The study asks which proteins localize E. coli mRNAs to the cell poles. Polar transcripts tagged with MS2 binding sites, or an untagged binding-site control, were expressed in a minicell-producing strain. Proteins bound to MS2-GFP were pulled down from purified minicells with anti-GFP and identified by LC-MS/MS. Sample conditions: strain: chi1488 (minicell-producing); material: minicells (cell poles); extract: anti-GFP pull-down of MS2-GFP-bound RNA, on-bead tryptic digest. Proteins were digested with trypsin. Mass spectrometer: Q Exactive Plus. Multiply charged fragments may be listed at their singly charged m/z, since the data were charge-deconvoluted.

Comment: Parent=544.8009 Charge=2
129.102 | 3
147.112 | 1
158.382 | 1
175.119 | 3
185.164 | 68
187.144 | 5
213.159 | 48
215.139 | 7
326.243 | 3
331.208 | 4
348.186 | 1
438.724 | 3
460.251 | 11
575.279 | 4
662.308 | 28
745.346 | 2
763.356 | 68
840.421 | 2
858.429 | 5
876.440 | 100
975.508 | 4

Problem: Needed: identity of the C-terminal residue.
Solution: Arginine [R].

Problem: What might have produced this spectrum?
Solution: LVITSDEGVR
Match probability: 0.99

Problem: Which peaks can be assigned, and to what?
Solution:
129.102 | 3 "?"
147.112 | 1 "?"
158.382 | 1 "?"
175.119 | 3 "y1+"
185.164 | 68 "a2+"
187.144 | 5 "IT-CO internal"
213.159 | 48 "b2+"
215.139 | 7 "IT internal"
326.243 | 3 "b3+"
331.208 | 4 "y3+"
348.186 | 1 "?"
438.724 | 3 "y8++"
460.251 | 11 "y4+"
575.279 | 4 "y5+"
662.308 | 28 "y6+"
745.346 | 2 "y7-H2O+"
763.356 | 68 "y7+"
840.421 | 2 "?"
858.429 | 5 "y8-H2O+"
876.440 | 100 "y8+"
975.508 | 4 "y9+"